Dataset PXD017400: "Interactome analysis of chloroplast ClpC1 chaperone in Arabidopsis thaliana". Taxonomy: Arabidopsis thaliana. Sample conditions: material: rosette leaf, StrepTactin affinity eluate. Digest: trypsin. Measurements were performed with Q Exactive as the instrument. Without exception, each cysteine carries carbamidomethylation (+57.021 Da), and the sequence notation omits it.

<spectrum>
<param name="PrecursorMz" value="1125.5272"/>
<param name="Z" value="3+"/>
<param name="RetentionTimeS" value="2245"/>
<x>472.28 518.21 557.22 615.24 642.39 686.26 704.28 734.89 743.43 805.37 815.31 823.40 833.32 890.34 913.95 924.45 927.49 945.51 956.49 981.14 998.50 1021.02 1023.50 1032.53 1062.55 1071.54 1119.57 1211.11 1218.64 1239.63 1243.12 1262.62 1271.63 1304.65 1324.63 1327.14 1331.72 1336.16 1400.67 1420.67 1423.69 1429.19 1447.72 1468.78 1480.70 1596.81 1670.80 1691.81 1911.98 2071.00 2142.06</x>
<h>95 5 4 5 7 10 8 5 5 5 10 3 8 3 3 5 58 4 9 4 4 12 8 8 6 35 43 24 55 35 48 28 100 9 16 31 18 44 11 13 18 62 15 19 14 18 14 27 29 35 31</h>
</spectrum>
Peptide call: AESETGEEGPM[+15.9949]VTESDIQHIVSSW[+15.9949]TGIPVEK, 90%
PTMs: oxidation on M11 and oxidation on W24 | Elemental formula: C143H224N36O56S | Monoisotopic mass: 3373.5508 Da | Error: +2.7 ppm | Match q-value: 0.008 | Protein: Chaperone protein ClpC1, chloroplastic (CLPC1, Q9FI56) | Location: 560-590 | Species: Arabidopsis thaliana | Precursor neutral mass: 3373.560 Da
Fragment ions:
- 472.28: y4
- 518.21: b5
- 557.22: b6-H2O
- 642.39: y6
- 686.26: b7-H2O
- 704.28: b7
- 734.89: y13 2+
- 743.43: y7
- 815.31: b8-H2O
- 833.32: b8
- 890.34: b9
- 927.49: y8-H2O
- 945.51: y8
- 956.49: y17 2+
- 1021.02: y18 2+
- 1032.53: y9
- 1062.55: y19-H2O 2+
- 1071.54: y19 2+
- 1119.57: y10
- 1218.64: y11
- 1239.63: y23-CH4SO 2+
- 1243.12: y22 2+
- 1262.62: y23-H2O 2+
- 1271.63: y23 2+
- 1327.14: y24-H2O 2+
- 1331.72: y12
- 1336.16: y24 2+
- 1400.67: y25 2+
- 1420.67: y26-NH3 2+
- 1429.19: y26 2+
- 1468.78: y13
- 1596.81: y14
- 1911.98: y17
- 2142.06: y19